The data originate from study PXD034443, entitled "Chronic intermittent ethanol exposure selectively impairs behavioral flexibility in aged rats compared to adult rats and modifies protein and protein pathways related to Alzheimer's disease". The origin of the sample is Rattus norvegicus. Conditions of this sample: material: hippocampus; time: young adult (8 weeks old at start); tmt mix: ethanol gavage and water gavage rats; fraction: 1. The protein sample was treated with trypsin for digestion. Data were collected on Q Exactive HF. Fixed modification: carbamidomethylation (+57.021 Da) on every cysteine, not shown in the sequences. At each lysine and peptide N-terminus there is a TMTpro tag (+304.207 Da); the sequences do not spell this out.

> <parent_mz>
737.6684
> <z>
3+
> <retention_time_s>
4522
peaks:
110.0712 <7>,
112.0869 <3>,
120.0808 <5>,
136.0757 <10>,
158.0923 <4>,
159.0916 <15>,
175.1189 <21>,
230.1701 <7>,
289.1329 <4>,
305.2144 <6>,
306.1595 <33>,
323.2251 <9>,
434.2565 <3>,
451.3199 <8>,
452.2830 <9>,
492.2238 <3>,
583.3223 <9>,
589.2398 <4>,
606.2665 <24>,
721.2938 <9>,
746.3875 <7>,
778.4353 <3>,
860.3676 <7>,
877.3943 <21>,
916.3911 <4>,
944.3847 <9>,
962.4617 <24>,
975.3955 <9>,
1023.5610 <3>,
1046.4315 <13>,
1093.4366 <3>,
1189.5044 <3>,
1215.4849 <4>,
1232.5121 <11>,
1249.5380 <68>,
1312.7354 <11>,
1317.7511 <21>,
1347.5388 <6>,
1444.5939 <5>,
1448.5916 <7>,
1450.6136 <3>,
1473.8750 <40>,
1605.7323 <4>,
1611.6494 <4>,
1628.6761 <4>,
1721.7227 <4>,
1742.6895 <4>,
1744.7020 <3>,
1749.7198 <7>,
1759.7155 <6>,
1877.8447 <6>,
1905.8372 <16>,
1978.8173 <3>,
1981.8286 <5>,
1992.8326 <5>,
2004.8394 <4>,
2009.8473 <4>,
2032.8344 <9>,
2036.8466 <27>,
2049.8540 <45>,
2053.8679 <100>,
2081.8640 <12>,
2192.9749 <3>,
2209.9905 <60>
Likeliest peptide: FMYTDWADRDNGEMR
Probability: 99%
Monoisotopic mass: 2209.9846 Da; Mass error: -0.5 ppm; Matched intensity: 47%; Bond coverage: 10 of 14; Organism: Rattus norvegicus; Order taken from the database: T4-D5, W6-D8, G12-E13
Annotation:
  112.0869 imm. R-NH3
  120.0808 imm. F
  136.0757 imm. Y
  158.0923 y1-NH3
  159.0916 imm. W
  175.1189 y1
  289.1329 y2-NH3
  305.2144 cleaved tag
  306.1595 y2
  452.2830 b1
  492.2238 y4
  583.3223 b2
  589.2398 y5-NH3
  606.2665 y5
  721.2938 y6
  746.3875 b3
  860.3676 y7-NH3
  877.3943 y7
  962.4617 b5
  975.3955 y8-NH3
  1046.4315 y9-NH3
  1232.5121 y10-NH3
  1249.5380 y10
  1347.5388 y11-NH3
  1448.5916 y12-NH3
  1605.7323 b10
  1611.6494 y13-NH3
  1628.6761 y13
  1742.6895 y14-NH3
  1759.7155 y14
  1877.8447 a13
  1905.8372 b13